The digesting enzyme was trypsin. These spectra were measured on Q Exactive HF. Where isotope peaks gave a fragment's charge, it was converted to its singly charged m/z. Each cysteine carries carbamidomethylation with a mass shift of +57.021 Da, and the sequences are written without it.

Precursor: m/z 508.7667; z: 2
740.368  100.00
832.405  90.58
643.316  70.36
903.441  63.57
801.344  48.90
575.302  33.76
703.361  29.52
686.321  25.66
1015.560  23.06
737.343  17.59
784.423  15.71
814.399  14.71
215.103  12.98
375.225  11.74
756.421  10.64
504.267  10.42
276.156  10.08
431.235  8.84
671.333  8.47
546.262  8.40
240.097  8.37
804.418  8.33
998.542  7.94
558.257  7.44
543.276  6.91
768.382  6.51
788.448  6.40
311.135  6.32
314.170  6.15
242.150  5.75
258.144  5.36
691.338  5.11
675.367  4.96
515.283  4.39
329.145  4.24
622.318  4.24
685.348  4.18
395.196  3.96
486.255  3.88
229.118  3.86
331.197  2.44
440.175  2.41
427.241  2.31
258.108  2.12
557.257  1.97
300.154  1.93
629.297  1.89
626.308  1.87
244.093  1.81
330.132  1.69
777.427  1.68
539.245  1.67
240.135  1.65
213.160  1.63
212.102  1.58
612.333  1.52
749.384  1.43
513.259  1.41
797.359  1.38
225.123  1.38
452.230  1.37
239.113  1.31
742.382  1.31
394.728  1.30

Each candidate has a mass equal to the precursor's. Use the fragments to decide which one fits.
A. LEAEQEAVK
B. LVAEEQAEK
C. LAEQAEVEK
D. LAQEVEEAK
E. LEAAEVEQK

C
Series b and y, matched ions: 4 for A, 4 for B, 9 for C, 4 for D and 4 for E.

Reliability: high
Ion assignments:
y2-H2O	258.144
y2	276.156
int AEV	300.154
int AEQ-H2O	311.135
b3	314.170
int AEQ	329.145
y3	375.225
y8^2+	452.230
y4-H2O	486.255
y4	504.267
y5	575.302
y6-H2O	685.348
y6	703.361
y7-H2O	814.399
y7	832.405
y8	903.441